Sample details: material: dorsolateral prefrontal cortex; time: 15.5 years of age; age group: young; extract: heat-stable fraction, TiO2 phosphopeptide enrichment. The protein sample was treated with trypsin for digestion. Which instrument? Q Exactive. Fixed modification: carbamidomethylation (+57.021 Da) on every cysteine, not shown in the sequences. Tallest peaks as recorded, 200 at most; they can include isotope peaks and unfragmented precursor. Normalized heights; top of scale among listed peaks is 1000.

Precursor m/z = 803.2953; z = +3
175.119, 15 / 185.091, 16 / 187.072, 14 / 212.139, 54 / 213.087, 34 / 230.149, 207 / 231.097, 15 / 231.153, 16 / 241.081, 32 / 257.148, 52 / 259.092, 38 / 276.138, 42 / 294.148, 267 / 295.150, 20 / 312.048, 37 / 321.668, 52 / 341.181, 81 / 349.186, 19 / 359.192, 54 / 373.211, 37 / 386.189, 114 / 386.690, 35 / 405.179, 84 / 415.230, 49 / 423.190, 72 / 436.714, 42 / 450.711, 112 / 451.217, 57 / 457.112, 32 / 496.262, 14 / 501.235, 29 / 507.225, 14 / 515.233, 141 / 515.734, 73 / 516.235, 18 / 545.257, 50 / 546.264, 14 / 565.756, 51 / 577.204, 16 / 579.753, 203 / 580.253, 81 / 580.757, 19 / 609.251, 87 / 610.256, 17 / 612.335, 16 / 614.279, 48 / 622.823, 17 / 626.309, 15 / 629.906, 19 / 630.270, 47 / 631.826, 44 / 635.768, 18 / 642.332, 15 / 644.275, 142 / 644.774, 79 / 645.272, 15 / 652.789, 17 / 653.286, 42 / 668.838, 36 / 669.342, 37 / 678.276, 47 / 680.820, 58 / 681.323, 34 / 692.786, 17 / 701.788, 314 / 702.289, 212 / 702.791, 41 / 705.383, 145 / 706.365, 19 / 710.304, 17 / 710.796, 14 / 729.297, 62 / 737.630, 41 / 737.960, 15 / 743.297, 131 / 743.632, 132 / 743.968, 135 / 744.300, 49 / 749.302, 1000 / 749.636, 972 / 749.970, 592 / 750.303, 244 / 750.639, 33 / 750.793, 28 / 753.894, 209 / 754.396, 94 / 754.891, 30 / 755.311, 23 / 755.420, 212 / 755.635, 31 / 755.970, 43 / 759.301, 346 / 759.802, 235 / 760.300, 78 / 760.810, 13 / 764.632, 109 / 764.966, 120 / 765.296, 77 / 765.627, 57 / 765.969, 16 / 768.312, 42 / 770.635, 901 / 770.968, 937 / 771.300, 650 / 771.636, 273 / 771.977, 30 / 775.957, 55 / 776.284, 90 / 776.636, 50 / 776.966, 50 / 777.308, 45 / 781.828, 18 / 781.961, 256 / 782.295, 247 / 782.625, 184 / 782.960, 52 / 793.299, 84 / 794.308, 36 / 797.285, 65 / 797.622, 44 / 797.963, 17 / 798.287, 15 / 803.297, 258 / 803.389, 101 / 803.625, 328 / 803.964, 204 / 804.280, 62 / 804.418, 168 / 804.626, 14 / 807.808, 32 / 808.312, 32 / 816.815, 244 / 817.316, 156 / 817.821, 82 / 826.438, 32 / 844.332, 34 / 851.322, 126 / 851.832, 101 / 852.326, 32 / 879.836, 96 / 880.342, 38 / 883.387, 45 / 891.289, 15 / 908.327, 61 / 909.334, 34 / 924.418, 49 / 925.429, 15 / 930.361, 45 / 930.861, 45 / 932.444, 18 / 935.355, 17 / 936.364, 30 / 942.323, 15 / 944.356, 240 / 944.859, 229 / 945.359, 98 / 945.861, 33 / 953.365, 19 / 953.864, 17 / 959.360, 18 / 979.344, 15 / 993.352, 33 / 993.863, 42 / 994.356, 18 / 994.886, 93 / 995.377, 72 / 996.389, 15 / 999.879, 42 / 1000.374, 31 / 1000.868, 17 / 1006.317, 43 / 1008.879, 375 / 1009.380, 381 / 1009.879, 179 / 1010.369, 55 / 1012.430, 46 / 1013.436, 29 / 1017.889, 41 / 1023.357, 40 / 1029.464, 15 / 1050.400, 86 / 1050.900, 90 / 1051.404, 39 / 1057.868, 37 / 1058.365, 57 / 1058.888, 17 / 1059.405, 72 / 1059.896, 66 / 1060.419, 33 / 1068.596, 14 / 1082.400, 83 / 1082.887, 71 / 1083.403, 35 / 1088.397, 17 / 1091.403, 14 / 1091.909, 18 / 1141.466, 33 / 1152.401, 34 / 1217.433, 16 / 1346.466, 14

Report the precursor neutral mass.
2406.864 Da = 3 × (m/z − 1.00728).

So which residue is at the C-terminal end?
K = lysine.

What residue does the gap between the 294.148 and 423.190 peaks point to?
The step is 129.042; glutamate (E) has residue mass 129.043 and matches it.

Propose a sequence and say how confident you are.
RRAEEEEEEEDDDS(ph)GEEM(ox)K (almost certain, 99%)

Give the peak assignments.
294.148: y2
423.190: y3
609.251: y5
257.148: b4^2
642.332: b5
321.668: b5^2
386.189: b6^2
450.711: b7^2
1029.464: b8
515.233: b8^2
579.753: b9^2
644.275: b10^2
701.788: b11^2
759.301: b12^2
816.815: b13^2
993.352: b16^2
1057.868: b17^2
230.149: y2-CH4SO
276.138: y2-H2O
359.192: y3-CH4SO
405.179: y3-H2O
545.257: y5-CH4SO
678.276: y6-H3PO4
793.299: y7-H3PO4
908.327: y8-H3PO4
1023.357: y9-H3PO4
1152.401: y10-H3PO4
496.262: b4-NH3
883.387: b7-NH3
1012.430: b8-NH3
1141.466: b9-NH3
635.768: b10-NH3^2
692.786: b11-H2O^2
750.793: b12-NH3^2
807.808: b13-H2O^2
851.322: b14-H3PO4^2
879.836: b15-H3PO4^2
944.356: b16-H3PO4^2
1008.879: b17-H3PO4^2
1082.400: b18-H3PO4^2
770.635: prec-H3PO4^3
781.961: prec-CH4SO^3
797.285: prec-H2O^3
803.297: prec^3
187.072: internal GE
231.097: internal EE-CO
241.081: internal EE-H2O
259.092: internal EE
231.153: y2-CH4SO iso1
295.150: y2 iso1
386.690: b6^2 iso1
451.217: b7^2 iso1
515.734: b8^2 iso1
516.235: b8^2 iso2
546.264: y5-CH4SO iso1
580.253: b9^2 iso1
580.757: b9^2 iso2
610.256: y5 iso1
644.774: b10^2 iso1
645.272: b10^2 iso2
702.289: b11^2 iso1
702.791: b11^2 iso2
759.802: b12^2 iso1
760.300: b12^2 iso2
770.968: prec-H3PO4^3 iso1
771.300: prec-H3PO4^3 iso2
771.636: prec-H3PO4^3 iso3
782.295: prec-CH4SO^3 iso1
782.625: prec-CH4SO^3 iso2
782.960: prec-CH4SO^3 iso3
794.308: y7-H3PO4 iso1
797.622: prec-H2O^3 iso1
797.963: prec-H2O^3 iso2
803.625: prec^3 iso1
803.964: prec^3 iso2
808.312: b13-H2O^2 iso1
817.316: b13^2 iso1
817.821: b13^2 iso2
851.832: b14-H3PO4^2 iso1
852.326: b14-H3PO4^2 iso2
880.342: b15-H3PO4^2 iso1
909.334: y8-H3PO4 iso1
944.859: b16-H3PO4^2 iso1
945.359: b16-H3PO4^2 iso2
945.861: b16-H3PO4^2 iso3
1009.380: b17-H3PO4^2 iso1
1009.879: b17-H3PO4^2 iso2
1013.436: b8-NH3 iso1
1058.365: b17^2 iso1

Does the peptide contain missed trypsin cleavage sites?
2, namely after R1 and R2.

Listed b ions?
b4, b5, b6, b7, b8, b9, b10, b11, b12, b13, b16 and b17.